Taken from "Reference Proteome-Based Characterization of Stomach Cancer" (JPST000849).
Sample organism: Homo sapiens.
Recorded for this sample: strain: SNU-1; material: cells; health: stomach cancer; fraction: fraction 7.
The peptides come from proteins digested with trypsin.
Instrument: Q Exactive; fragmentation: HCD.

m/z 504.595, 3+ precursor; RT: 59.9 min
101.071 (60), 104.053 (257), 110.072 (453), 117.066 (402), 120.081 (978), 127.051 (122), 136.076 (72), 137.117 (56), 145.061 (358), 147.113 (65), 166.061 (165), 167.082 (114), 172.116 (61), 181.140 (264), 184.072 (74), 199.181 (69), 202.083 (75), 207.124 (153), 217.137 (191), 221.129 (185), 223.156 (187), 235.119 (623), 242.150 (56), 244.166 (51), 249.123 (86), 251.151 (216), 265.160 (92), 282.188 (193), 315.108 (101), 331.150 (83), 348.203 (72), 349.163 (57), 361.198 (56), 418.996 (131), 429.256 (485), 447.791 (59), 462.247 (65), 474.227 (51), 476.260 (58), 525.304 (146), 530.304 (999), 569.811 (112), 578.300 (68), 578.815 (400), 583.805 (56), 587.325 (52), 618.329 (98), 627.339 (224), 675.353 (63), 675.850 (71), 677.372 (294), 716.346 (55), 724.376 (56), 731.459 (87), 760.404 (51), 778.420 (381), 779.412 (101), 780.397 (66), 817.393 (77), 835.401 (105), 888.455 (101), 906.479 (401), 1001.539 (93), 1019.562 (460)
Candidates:
1. GSNPHLQTFTFTR(+6) (prob. 0.99)
Elemental formula: C61[13C]6H100N20O20
Intensity explained: 79%
Bond coverage: 11 of 12
Species: Homo sapiens
Precursor neutral mass: 1510.763 Da
Residues whose order the peaks leave open: G1-S2
Annotation:
  530.304 y4
  120.081 imm. F
  235.119 int(PH)
  429.256 y3
  1019.562 y8
  110.072 imm. H
  117.066 a2
  906.479 y7
  578.815 y9(2+)
  778.420 y6
  145.061 b2
  677.372 y5
  181.140 y1
  627.339 y10(2+)
  251.151 int(HL)
  282.188 y2
  223.156 int(HL-CO)
  221.129 int(TF-CO)
  207.124 int(PH-CO)
  127.051 b2-H2O
  569.811 y9-H2O(2+)
  835.401 b8
  265.160 y2-NH3
  249.123 int(TF)
  817.393 b8-H2O
  202.083 int(SN)
  184.072 int(SN-H2O)
  348.203 int(PHL)
  675.850 y11-NH3(2+)
  462.247 int(NPHL)
  675.353 y11-H2O(2+)
  101.071 imm. Q
  476.260 int(PHLQ)
  349.163 int(NPH)
  242.150 int(LQ)
  724.376 int(PHLQTF)
  716.346 b7-H2O
  760.404 y6-H2O